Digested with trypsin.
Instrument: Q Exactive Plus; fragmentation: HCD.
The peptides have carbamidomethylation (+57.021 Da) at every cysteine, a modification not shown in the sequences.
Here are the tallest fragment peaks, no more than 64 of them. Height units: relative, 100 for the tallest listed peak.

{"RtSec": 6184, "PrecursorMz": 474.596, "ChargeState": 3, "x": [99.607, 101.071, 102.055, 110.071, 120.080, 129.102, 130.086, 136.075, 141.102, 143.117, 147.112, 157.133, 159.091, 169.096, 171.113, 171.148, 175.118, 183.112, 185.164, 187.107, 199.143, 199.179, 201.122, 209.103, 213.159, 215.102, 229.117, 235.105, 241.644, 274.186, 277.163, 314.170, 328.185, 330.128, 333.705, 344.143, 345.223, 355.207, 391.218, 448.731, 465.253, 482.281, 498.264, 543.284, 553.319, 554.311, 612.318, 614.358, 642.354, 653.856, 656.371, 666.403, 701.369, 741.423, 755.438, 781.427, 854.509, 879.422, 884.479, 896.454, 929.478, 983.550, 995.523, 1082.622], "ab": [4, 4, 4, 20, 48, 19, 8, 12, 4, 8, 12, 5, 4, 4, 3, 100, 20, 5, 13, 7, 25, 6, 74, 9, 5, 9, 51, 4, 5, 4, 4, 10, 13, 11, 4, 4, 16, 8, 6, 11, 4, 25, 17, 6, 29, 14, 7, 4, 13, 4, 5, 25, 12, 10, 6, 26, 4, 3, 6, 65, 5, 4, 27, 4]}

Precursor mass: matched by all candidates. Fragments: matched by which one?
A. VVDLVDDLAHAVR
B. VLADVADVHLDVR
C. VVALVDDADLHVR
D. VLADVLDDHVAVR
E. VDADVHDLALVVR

Answer: A
The b and y ion matches total 18 for A, 3 for B, 4 for C, 4 for D and 3 for E.

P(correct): 99%
Peaks accounted for: 110.071 [Imm-H], 143.117 [int AV-CO], 171.113 [int AV], 171.148 [a2], 175.118 [y1], 185.164 [int LV-CO], 187.107 [int VD-CO], 199.143 [b2], 201.122 [int DL-CO], 209.103 [int AH], 213.159 [int LV], 215.102 [int VD], 229.117 [int DL], 241.644 [y4++], 274.186 [y2], 277.163 [y5++], 314.170 [b3], 328.185 [int VDL], 330.128 [int VDD], 333.705 [y6++], 344.143 [int DDL], 345.223 [y3], 391.218 [y7++], 448.731 [y8++], 465.253 [y4-NH3], 482.281 [y4], 498.264 [y9++], 553.319 [y5], 612.318 [y11++], 666.403 [y6], 781.427 [y7], 879.422 [y8-NH3], 896.454 [y8], 995.523 [y9]